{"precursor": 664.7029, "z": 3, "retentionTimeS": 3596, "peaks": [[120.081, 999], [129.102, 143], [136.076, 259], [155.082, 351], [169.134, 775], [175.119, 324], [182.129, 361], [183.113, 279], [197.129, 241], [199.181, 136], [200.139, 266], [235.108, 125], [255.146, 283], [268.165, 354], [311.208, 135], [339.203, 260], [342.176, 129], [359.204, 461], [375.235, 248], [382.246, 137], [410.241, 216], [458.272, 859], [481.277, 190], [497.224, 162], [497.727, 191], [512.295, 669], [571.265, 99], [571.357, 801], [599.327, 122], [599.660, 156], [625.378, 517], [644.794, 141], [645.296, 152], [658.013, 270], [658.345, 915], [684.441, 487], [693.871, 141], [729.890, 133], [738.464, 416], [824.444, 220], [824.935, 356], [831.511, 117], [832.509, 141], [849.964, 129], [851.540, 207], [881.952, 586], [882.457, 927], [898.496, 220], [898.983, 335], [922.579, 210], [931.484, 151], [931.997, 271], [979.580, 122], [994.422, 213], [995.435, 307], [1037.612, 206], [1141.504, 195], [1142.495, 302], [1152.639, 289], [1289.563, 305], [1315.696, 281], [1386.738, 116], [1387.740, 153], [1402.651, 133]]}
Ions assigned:
- 175.119: y1
- 375.235: y3
- 512.295: y4
- 625.378: y5
- 738.464: y6
- 851.540: y7
- 922.579: y8
- 1037.612: y9
- 1152.639: y10
- 1315.696: y11
- 1386.738: y12
- 693.871: y12^2
- 849.964: y16^2
- 898.496: y17^2
- 599.327: y17^3
- 197.129: b2
- 169.134: a2
- 268.165: internal PGL
- 339.203: internal PGLA
- 410.241: internal PGLAA
- 481.277: internal PGLAAA
- 136.076: Imm-Y
- 599.660: y17^3 M+1
- 1387.740: y12 M+1
Assignment: PVPGLAAAYDDALLIHSLR (prob. 99%)
Mods: none | Formula: C91H146N24O26 | Intensity explained: 35% | Observed mass: 1991.087 Da
Another precursor seems to contribute: QVDFSRYDFFLLVSPR, 3+, precursor 663.68. Ions: y3 359.204, y4 458.272, y5 571.357, y6 684.441, y7 831.511

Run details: The sample was obtained from Homo sapiens. Fragmentation method: HCD.